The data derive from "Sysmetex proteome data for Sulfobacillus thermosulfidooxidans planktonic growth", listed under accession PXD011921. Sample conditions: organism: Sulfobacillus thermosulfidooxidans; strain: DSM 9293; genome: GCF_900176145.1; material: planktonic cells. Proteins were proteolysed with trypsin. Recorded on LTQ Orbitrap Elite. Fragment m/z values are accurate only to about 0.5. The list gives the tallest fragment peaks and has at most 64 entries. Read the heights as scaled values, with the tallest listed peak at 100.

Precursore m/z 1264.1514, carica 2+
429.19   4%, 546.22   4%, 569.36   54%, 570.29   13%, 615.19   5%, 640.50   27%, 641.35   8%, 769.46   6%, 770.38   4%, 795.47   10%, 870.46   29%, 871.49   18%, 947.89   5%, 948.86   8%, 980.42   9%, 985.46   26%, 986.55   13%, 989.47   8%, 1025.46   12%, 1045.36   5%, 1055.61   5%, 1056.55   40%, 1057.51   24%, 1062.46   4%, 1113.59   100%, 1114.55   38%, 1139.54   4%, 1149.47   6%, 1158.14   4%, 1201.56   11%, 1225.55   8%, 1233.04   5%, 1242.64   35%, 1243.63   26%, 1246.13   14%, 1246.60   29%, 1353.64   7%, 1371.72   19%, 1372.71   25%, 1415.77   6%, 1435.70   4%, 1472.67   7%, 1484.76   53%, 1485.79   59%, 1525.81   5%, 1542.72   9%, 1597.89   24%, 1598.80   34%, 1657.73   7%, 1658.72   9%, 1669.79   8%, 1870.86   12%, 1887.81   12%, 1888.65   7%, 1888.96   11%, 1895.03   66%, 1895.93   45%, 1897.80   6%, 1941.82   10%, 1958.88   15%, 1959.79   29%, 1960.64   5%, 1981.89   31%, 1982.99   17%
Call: MVTITSPEALLEEGADTEAPILAR (0.99)
Monoisotopic mass: 2526.2887 Da; Precursor mass error: -0.2 ppm; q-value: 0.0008; Neutral mass: 2526.288 Da; Order not shown by the fragments: M1-T5, P7-A9, P20-R24
Fragment assignments: y5 569.36; y6 640.50; y7 769.46; y8 870.46; y9 985.46; y10 1056.55; y11 1113.59; y12 1242.64; y13 1371.72; y14 1484.76; y15 1597.89; y18 1895.03; y18(2+) 947.89; y19 1981.89; b5 546.22; b15 1542.72; b16 1657.73; b18 1887.81; b19 1958.88; y12-17 1225.55; y13-18 1353.64; b6-18 615.19; b10-18 1025.46; b15-17 1525.81; b18-17 1870.86; y5 M+1 570.29; y6 M+1 641.35; y8 M+1 871.49; y9 M+1 986.55; y10 M+1 1057.51; y11 M+1 1114.55; y12 M+1 1243.63; y14 M+1 1485.79; b16 M+1 1658.72; b18 M+1 1888.65; y18 M+1 1895.93; y19 M+1 1982.99